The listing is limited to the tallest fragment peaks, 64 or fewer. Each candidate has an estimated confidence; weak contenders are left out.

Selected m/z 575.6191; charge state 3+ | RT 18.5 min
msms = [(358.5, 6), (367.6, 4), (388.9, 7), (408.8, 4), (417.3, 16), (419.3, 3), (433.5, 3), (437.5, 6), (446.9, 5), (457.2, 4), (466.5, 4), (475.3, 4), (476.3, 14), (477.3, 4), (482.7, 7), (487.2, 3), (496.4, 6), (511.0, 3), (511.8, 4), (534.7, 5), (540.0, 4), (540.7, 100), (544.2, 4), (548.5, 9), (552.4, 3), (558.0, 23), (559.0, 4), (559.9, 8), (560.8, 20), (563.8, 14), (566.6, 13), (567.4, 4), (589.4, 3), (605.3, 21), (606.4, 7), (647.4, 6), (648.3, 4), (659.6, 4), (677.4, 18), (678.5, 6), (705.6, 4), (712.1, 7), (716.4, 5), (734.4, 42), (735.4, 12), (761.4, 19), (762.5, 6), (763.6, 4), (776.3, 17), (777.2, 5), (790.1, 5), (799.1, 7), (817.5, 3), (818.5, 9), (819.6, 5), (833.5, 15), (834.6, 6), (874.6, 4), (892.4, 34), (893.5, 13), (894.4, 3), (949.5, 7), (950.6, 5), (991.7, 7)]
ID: SSEKTDLMVEESK[Carbamidomethyl]GK (50%); else SSEKTDLMVEE[Carbamidomethyl]SKGK (15%); else SSEKTDLMVE[Carbamidomethyl]ESKGK (5%); else other (30%)
The fragments leave the site open.
Measured neutral mass: 1723.835 Da
Interpreted peaks for the first candidate: 417.3 -> y7 2+, 476.3 -> y4, 477.3 -> y4 isotope, 540.7 -> y14-H2O 3+, 560.8 -> b10 2+, 605.3 -> y5, 606.4 -> y5 isotope, 647.4 -> y11 2+, 716.4 -> y6-H2O, 734.4 -> y6, 735.4 -> y6 isotope, 761.4 -> b7 or b13 2+, 776.3 -> y13 2+, 833.5 -> y7, 834.6 -> y7 isotope, 892.4 -> b8, 893.5 -> b8 isotope

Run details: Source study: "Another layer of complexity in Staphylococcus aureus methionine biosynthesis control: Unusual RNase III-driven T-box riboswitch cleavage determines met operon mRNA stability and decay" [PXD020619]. Taxonomy: Staphylococcus aureus subsp. aureus str. Newman. Enzyme used for proteolysis: trypsin. Peptide fragmentation: CID. Fragments were measured at unit resolution, so match them within 0.5 m/z.